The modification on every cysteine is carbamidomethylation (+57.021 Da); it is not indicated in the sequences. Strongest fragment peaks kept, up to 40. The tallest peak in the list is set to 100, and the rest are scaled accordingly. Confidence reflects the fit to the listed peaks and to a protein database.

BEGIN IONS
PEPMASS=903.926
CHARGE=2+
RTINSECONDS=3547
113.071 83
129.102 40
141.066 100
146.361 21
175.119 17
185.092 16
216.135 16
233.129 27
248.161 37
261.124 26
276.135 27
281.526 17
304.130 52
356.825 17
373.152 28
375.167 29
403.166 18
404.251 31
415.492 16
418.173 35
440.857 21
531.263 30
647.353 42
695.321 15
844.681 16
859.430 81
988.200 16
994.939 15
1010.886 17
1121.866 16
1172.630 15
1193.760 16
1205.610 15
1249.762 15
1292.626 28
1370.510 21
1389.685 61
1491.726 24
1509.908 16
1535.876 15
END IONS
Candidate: [Carbamyl]-PYNPSMSKPDGWGVTK
Chance of being right: 99%
Lower-ranked matches: nothing close
PTMs: carbamylation on the N-terminus
Molecular formula: C80H119N21O25S
Calculated mass: 1805.8407 Da
Matched intensity: 65%
From protein: Betaine--homocysteine S-methyltransferase 1 (BHMT, Q93088)
Residues: 362-377
Organism: Homo sapiens
Observed mass: 1805.837 Da
What each peak is:
141.066	b1
113.071	a1
859.430	y8
1389.685	y13
304.130	b2
647.353	y6
129.102	y1-H2O
248.161	y2
418.173	b3
404.251	y4
531.263	int PSMSK
375.167	int YNP
1292.626	y12
276.135	a2
403.166	int PSMS
216.135	int SK
185.092	int PS
1205.610	y11

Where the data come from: Material from Homo sapiens was analysed. Sample conditions: clinical group: histologically normal; time: adult; material: liver; extract: basic reversed-phase peptide fractionation; method: basic reversed-phase fractionation, LTQ Orbitrap Elite; fraction: 11. Digestion protease: trypsin. Ions fragmented via HCD.